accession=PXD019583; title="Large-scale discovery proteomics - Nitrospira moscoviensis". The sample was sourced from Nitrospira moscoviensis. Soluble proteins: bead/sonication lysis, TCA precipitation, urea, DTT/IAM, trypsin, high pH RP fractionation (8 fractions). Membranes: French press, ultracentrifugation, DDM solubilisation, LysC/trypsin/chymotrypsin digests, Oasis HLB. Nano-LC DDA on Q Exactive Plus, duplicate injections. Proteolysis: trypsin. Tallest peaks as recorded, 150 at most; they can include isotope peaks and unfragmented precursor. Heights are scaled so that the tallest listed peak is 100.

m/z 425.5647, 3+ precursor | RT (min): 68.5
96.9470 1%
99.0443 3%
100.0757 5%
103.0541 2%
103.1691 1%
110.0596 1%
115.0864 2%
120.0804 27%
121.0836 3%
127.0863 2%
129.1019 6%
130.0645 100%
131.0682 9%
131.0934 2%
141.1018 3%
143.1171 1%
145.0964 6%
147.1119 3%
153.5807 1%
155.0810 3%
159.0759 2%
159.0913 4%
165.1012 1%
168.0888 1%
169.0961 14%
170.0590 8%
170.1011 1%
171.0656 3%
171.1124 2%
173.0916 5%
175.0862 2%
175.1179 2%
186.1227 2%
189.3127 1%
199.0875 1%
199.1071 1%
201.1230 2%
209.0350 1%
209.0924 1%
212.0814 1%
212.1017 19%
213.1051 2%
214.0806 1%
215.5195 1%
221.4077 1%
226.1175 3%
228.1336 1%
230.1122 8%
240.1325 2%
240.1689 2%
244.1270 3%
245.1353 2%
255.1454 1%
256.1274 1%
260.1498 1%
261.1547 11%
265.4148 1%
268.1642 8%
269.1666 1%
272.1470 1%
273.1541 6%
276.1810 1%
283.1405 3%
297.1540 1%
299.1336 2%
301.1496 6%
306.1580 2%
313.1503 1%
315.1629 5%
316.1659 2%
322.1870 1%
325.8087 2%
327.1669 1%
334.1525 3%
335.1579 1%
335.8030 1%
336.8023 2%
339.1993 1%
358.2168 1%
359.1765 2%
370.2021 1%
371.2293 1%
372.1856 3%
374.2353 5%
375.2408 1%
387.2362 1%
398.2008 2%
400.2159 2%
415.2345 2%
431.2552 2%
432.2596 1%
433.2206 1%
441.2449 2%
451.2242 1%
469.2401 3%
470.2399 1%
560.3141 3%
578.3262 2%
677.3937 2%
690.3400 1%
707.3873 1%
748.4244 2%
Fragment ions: 147.11 -> y1 | 261.15 -> y2 | 374.24 -> y3 | 560.31 -> y4 | 707.39 -> y5 | 173.09 -> b2 | 230.11 -> b3 | 301.15 -> b4 | 398.20 -> b5 | 469.24 -> b6 | 129.10 -> y1-H2O | 244.13 -> y2-NH3 | 272.15 -> y4-NH3^2 | 155.08 -> b2-H2O | 212.10 -> b3-H2O | 283.14 -> b4-H2O | 451.22 -> b6-H2O | 145.10 -> a2 | 273.15 -> a4 | 441.24 -> a6 | 226.12 -> int. GAP | 240.13 -> int. APA | 268.16 -> int. PAV | 297.15 -> int. GAPA | 327.17 -> int. TGAP | 339.20 -> int. APAV | 415.23 -> int. PAVF | 433.22 -> int. VFW | 120.08 -> immonium F | 159.09 -> immonium W | 121.08 -> immonium F iso1 | 213.11 -> b3-H2O iso1 | 269.17 -> int. PAV iso1 | 375.24 -> y3 iso1 | 470.24 -> b6 iso1
Best match: ATGAPAVFWLNK (99%)
Modified residues: none | Calculated monoisotopic mass: 1273.6819 Da | Mass error: -7.5 ppm | Matched intensity: 40% | Backbone bonds with an ion: 10 of 11 | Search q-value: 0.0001 | Protein match: Isocitrate dehydrogenase [NADP] (idh, A0A0K2G8E9) | Position in protein: 480-491 | Precursor neutral mass: 1273.672 Da